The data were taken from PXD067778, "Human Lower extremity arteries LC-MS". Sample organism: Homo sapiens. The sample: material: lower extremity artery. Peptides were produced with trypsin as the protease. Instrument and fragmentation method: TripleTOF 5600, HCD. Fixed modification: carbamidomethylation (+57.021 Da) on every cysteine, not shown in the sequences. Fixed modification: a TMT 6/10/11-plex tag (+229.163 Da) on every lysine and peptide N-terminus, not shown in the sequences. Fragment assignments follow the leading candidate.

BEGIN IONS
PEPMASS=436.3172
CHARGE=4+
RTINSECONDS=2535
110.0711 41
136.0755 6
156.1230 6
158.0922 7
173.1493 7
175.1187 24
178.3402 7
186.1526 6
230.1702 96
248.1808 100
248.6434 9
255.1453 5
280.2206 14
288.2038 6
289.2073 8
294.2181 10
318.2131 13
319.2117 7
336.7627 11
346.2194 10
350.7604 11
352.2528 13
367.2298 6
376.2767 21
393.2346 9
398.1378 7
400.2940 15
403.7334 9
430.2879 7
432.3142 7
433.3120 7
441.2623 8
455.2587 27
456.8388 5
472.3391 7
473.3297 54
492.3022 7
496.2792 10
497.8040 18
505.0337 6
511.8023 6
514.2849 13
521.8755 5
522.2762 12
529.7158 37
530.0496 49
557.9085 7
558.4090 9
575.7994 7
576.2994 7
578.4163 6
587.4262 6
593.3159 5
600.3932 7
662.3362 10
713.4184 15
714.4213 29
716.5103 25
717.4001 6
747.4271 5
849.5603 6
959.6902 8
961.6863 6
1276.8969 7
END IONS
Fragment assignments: 376.2767 (y1) | 473.3297 (y2) | 472.3391 (y4++) | 521.8755 (y5++) | 578.4163 (y6++) | 587.4262 (b1) | 294.2181 (b1++) | 350.7604 (b2++) | 400.2940 (b3++) | 456.8388 (b4++) | 230.1702 (tag ion)
ID: KIVLKPK, 90%
Elemental formula: C72[13C]16H156N14[15N]4O16 | Calculated monoisotopic mass: 1741.2365 Da | Mass error: +1.8 ppm | Explained intensity: 25% | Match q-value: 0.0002 | From protein: Titin (TTN, Q8WZ42) | Location: 10488-10494 | Protein's organism: Homo sapiens | Precursor neutral mass: 1741.240 Da | Order not fixed by the main ion series: none